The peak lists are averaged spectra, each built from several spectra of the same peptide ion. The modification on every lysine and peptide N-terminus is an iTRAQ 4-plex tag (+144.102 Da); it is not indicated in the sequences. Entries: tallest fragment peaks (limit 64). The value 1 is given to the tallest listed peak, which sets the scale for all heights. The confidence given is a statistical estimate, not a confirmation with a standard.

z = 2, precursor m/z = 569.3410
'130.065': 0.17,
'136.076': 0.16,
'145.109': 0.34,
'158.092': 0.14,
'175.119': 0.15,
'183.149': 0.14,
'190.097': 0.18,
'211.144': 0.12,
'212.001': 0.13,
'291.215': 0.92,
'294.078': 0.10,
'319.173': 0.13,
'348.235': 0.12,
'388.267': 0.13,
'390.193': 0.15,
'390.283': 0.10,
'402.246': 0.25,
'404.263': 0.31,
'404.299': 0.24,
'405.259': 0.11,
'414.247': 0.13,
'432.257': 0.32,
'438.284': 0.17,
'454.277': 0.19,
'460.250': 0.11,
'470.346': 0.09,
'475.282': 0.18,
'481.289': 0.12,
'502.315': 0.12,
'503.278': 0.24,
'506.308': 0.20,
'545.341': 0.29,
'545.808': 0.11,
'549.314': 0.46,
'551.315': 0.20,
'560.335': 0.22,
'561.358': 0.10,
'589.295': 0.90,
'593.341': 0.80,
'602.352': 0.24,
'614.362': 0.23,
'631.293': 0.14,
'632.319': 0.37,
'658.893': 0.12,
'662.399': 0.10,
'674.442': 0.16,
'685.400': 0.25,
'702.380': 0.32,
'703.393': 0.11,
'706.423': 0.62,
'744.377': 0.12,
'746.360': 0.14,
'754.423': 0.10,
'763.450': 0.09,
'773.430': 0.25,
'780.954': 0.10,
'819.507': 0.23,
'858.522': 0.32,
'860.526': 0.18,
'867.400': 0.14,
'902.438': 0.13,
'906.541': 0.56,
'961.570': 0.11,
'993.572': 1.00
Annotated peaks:
y5: 593.34
y6: 706.42
y8: 906.54
whole tag: 145.11
b3: 432.26
a3: 404.26
b4: 545.34
b6-H2O: 685.40
b5-H2O: 614.36
y7: 819.51
p-H2O++: 560.34
y4: 506.31
y1: 175.12
y1-NH3: 158.09
b3-H2O: 414.25
b2: 319.17
a3 13C: 405.26
Peptide candidates:
1) SSLISALFR, probability 99%
Mods: only the fixed ones | Chemical formula: C49[13C]3H88N13[15N]O14 | Calculated mass: 1136.6675 Da | Backbone bonds with an ion: 6 of 8 | Order taken from the database: A6-F8

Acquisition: The specimen is from Plasmodium falciparum. Precursor fragmentation: HCD.